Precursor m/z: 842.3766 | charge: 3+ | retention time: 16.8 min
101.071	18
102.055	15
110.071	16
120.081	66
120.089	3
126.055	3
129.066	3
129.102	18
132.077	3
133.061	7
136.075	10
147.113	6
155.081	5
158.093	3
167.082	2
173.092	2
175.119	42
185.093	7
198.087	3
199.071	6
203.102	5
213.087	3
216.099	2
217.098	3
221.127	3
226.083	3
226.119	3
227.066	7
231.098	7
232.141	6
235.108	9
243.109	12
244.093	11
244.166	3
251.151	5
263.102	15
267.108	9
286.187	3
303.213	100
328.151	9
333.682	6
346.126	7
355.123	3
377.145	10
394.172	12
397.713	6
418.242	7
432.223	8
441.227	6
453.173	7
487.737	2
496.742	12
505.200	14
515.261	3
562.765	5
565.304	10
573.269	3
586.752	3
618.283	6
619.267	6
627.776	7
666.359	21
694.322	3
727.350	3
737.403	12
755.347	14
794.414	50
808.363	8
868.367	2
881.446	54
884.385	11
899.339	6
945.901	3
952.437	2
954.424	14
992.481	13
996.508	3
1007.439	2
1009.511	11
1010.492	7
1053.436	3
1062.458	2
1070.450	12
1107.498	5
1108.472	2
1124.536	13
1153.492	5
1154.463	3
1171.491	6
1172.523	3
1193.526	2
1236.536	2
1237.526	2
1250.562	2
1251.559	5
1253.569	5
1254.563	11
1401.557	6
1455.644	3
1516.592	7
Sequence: FDNQIHEADTTEDQSGATFDKR - very strong, 99%
PTMs: none
Chemical formula: C105H157N31O42
Share of listed intensity explained: 81%
Bonds covered: 19 of 21
Protein match: Sodium/potassium-transporting ATPase subunit alpha-2 (ATP1A2, P50993)
Residues: 391-412
Protein's organism: Homo sapiens
Order not shown by the fragments: F1-D2, A8-D9
Peak annotations: y2 303.213, imm(F) 120.081, y8 881.446, y7 794.414, y1 175.119, y5 666.359, imm(Q) 101.071, imm(H) 110.071, b2 263.102, imm(E) 102.055, b4 505.200, y17++ 954.424, b6 755.347, y9-NH3 992.481, y10 1124.536, y6 737.403, y9-NH3++ 496.742, b9 1070.450, int NQ 243.109, b7 884.385, int DQ 244.093, b11-H2O 1254.563, y9 1009.511, y4 565.304, b3 377.145, a2 235.108, int HE 267.108, y8-H2O++ 432.223, int TT-H2O 185.093, int TED 346.126, int TE 231.098, b11-H2O++ 627.776, y3 418.242, b13 1516.592, int HEAD 453.173, y8++ 441.227, b5 618.283, b10 1171.491, y5++ 333.682, y7++ 397.713, b10-H2O 1153.492, y10-NH3 1107.498, y11 1253.569, int TT 203.102, int IH 251.151, int AT-H2O 155.081, y10++ 562.765, b9-NH3 1053.436, int TE-H2O 213.087, int GA 129.066, y1-NH3 158.093, a6 727.350, y2-NH3 286.187, b10-NH3 1154.463, int QS-H2O 198.087, y13 1455.644, y17-NH3++ 945.901, int AT 173.092, y11-NH3 1236.536, int QS 216.099

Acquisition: Organism(s): Homo sapiens. Brain homogenized in SDS buffer, ultracentrifuged; pellet solubilized in formic acid; reduced, alkylated, trypsin digested; ERLIC (amine column) fractionation into ~26 fractions; nano C18 LC on Q Exactive, data-dependent HCD top10. The sample: run type: fraction series; material: post-mortem brain tissue; clinical group: dementia; fraction: ERLIC fraction 12. The fragments were produced by HCD.